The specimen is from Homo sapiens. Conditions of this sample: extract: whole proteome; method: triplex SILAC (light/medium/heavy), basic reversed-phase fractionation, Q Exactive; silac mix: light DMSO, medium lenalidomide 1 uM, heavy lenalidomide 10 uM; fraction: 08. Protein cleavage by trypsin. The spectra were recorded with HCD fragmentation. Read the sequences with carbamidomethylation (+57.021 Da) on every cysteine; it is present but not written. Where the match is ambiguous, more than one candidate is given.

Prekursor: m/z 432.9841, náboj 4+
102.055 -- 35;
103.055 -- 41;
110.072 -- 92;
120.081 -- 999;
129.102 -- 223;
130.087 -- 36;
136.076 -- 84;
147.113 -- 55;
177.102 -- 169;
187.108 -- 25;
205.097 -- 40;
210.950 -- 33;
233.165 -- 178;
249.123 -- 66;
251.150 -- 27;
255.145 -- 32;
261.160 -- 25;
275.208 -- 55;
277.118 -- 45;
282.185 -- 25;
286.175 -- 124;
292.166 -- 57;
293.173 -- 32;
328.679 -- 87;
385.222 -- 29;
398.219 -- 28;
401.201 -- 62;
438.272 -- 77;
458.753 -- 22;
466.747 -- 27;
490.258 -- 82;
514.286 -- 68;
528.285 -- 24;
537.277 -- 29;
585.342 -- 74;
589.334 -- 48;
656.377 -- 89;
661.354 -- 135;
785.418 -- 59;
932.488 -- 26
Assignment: FIHGKDVFEAFYKK
Posterior probability: 0.99
Also possible: n/a
Modified residues: none; Chemical formula: C85H121N19O20; Theoretical neutral mass: 1727.9035 Da; Error: +2.2 ppm; Explained intensity: 72%; Bonds covered: 9 of 13; Protein: Cullin-4A (CUL4A, Q13619); Organism: Homo sapiens; Observed mass: 1727.907 Da
Peak identities:
m/z 102.055: imm(E)
m/z 110.072: imm(H)
m/z 120.081: imm(F)
m/z 129.102: y1-H2O
m/z 130.087: y1-NH3
m/z 136.076: imm(Y)
m/z 147.113: y1
m/z 233.165: a2
m/z 249.123: int. FE-CO
m/z 251.150: int. IH
m/z 261.160: b2
m/z 275.208: y2
m/z 277.118: int. FE
m/z 292.166: int. YK
m/z 293.173: y4 2+
m/z 398.219: b3
m/z 438.272: y3
m/z 466.747: y7 2+
m/z 490.258: y12 3+
m/z 537.277: b9 2+
m/z 585.342: y4
m/z 656.377: y5
m/z 785.418: y6
m/z 932.488: y7